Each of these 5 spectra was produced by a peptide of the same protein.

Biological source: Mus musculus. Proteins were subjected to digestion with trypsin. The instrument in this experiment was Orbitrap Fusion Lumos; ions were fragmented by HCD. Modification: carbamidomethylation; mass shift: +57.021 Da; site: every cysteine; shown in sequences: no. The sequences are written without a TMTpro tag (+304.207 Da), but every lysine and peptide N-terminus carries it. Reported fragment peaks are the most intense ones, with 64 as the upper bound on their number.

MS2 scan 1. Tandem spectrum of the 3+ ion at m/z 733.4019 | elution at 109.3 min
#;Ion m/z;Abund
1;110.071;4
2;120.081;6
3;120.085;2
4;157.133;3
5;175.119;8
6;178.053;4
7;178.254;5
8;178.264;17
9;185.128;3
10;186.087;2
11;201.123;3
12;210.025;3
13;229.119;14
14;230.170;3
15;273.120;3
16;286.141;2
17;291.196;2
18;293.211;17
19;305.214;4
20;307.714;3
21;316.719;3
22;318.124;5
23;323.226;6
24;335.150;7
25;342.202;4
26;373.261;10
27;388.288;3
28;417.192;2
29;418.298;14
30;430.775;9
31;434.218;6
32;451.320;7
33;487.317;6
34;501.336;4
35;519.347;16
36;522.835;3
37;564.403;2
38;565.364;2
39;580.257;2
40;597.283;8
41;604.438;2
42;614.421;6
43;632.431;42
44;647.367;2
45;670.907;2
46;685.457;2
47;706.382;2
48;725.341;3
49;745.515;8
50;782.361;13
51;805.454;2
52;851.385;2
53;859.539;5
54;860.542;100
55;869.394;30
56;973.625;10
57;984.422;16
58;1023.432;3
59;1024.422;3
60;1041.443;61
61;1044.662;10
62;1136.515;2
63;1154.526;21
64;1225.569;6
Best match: LTILDLALGDSGQYVCR
Match confidence: 0.99
Close rivals: none found
Identified fragments: 860.542 is b5, 1041.443 is y9, 632.431 is b3, 869.394 is y7, 1154.526 is y10, 984.422 is y8, 519.347 is b2, 229.119 is LD internal, 418.298 is b1, 782.361 is y6, 1044.662 is b7, 973.625 is b6, 745.515 is b4, 175.119 is y1, 597.283 is y4, 335.150 is y2, 1225.569 is y11, 614.421 is b3-H2O, 434.218 is y3, 318.124 is y2-NH3, 342.202 is ILD internal, 501.336 is b2-H2O, 305.214 is intact tag, 185.128 is LA internal, 1023.432 is y9-H2O, 157.133 is LA-CO internal, 725.341 is y5, 201.123 is LD-CO internal, 1024.422 is y9-NH3, 273.120 is SGQ internal, 417.192 is y3-NH3, 286.141 is LGD internal, 1136.515 is y10-H2O, 604.438 is a3, 580.257 is y4-NH3, 851.385 is y7-H2O, 186.087 is GQ internal

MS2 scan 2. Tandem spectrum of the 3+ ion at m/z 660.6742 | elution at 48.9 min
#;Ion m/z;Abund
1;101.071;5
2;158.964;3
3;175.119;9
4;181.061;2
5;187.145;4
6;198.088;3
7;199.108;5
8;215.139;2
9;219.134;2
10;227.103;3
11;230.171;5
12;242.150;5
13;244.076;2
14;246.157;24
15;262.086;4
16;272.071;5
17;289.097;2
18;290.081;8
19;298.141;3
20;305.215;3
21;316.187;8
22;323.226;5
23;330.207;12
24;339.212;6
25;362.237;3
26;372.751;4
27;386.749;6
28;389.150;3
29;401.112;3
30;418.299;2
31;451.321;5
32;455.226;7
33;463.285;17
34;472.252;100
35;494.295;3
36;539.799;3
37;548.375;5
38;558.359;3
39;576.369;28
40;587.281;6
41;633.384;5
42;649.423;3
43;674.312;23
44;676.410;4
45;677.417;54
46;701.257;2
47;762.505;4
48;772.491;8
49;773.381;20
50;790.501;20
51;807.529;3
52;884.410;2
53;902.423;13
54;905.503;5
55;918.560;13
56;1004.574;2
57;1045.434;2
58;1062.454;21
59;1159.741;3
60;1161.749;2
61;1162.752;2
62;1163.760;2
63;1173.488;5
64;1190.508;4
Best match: GTLTLQCEVSDPEAR
Match confidence: 0.99
Close rivals: none found
Identified fragments: 472.252 is y4, 677.417 is b4, 576.369 is b3, 246.157 is y2, 674.312 is y6, 1062.454 is y9, 790.501 is b5, 773.381 is y7, 463.285 is b2, 902.423 is y8, 918.560 is b6, 175.119 is y1, 290.081 is CE internal, 772.491 is b5-H2O, 316.187 is TLT internal, 455.226 is y4-NH3, 587.281 is y5, 242.150 is LQ internal, 272.071 is CE-H2O internal, 1173.488 is y10-NH3, 199.108 is PE-CO internal, 548.375 is a3, 101.071 is imm Q, 1190.508 is y10, 262.086 is CE-CO internal, 762.505 is a5, 187.145 is TL-CO internal, 649.423 is a4, 305.215 is intact tag, 362.237 is b1, 227.103 is PE internal, 298.141 is PEA internal, 389.150 is CEV internal, 558.359 is b3-H2O, 215.139 is TL internal, 884.410 is y8-H2O, 1045.434 is y9-NH3, 289.097 is QC internal

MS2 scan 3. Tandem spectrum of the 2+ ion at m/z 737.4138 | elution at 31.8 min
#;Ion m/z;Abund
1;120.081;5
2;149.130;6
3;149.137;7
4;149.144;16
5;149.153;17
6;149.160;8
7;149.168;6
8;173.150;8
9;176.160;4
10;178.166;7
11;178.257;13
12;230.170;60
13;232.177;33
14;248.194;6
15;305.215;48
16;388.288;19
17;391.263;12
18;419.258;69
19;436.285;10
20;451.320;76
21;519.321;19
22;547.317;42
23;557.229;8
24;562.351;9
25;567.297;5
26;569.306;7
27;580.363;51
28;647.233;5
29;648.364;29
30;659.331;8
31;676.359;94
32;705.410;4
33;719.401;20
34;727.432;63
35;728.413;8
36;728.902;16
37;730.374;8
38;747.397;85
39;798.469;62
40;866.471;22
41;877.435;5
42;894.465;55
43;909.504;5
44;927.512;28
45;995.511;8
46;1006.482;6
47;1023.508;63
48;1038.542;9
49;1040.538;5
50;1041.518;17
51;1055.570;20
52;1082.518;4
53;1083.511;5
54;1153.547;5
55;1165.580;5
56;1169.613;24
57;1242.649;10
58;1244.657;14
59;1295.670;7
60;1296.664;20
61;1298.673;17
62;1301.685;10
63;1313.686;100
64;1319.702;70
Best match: NQEAFEK
Match confidence: 0.99
Close rivals: none found
Identified fragments: 676.359 is b3, 747.397 is b4, 451.320 is y1, 419.258 is b1, 727.432 is y3, 1023.508 is b6, 798.469 is y4, 894.465 is b5, 580.363 is y2, 305.215 is intact tag, 547.317 is b2, 648.364 is a3, 927.512 is y5, 866.471 is a5, 1055.570 is y6, 719.401 is a4, 519.321 is a2, 728.902 is parent-NH3^2, 391.263 is a1, 562.351 is y2-H2O, 1038.542 is y6-NH3, 995.511 is a6, 659.331 is b3-NH3, 730.374 is b4-NH3, 728.413 is parent-H2O^2, 1006.482 is b6-NH3, 909.504 is y5-H2O, 877.435 is b5-NH3, 120.081 is imm F

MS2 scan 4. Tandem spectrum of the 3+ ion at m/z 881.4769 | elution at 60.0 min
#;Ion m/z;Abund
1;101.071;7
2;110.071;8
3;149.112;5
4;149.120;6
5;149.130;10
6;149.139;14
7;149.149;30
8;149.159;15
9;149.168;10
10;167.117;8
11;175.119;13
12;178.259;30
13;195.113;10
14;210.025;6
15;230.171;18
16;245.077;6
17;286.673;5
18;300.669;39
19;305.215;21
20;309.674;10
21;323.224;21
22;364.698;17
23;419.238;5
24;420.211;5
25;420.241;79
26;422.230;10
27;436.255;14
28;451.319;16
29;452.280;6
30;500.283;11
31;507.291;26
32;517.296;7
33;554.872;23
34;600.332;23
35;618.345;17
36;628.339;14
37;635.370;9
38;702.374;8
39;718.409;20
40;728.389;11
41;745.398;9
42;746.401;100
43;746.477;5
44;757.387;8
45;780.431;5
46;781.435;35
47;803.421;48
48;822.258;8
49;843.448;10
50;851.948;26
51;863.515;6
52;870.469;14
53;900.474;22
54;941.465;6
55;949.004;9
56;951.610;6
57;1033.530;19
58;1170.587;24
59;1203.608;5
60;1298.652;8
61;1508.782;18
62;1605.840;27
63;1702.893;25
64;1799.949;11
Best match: DPTQPPPPPLQHYLEQPVER
Match confidence: 0.90
Close rivals: none found
Identified fragments: 746.401 is b4, 420.241 is b1, 803.421 is y13^2, 1605.840 is y13, 851.948 is y14^2, 1702.893 is y14, 1170.587 is y9, 600.332 is b3-H2O, 900.474 is y15^2, 305.215 is intact tag, 718.409 is a4, 1033.530 is y8, 1508.782 is y12, 618.345 is b3, 870.469 is y7, 436.255 is PPLQ internal, 628.339 is y5, 175.119 is y1, 500.283 is y4, 1799.949 is y15, 728.389 is b4-H2O, 195.113 is PP internal, 843.448 is b5, 949.004 is y16^2, 110.071 is imm H, 167.117 is PP-CO internal, 1298.652 is y10, 757.387 is y6, 517.296 is b2, 101.071 is imm Q

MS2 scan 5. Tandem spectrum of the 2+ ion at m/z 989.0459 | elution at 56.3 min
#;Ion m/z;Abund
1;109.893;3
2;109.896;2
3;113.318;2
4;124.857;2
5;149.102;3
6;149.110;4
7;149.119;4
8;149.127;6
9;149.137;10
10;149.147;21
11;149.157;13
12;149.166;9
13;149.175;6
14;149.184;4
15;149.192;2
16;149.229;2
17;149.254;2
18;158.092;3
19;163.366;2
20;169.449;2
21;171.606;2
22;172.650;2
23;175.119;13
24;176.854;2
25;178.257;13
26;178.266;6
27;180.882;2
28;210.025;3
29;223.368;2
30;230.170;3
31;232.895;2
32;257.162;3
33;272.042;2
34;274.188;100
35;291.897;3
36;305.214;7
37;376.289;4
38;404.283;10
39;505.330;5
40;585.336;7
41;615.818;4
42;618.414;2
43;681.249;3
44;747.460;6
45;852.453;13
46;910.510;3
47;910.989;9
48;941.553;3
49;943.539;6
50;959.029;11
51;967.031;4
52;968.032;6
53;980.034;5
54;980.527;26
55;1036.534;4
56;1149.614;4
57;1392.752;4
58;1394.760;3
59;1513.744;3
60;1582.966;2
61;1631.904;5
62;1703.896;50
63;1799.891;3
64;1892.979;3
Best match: VTLECELSRPVDVR
Match confidence: 0.99
Close rivals: none found
Identified fragments: 274.188 is y2, 1703.896 is b12, 980.527 is parent-NH3^2, 175.119 is y1, 852.453 is b12^2, 404.283 is b1, 305.214 is intact tag, 585.336 is y5, 747.460 is b4, 980.034 is parent-H2O^2, 505.330 is b2, 1036.534 is b6, 1392.752 is b9, 1149.614 is b7, 615.818 is y10^2, 376.289 is a1, 941.553 is y8, 257.162 is y2-NH3, 158.092 is y1-NH3, 618.414 is b3

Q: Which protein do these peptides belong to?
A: Obscurin (Obscn, A2AAJ9).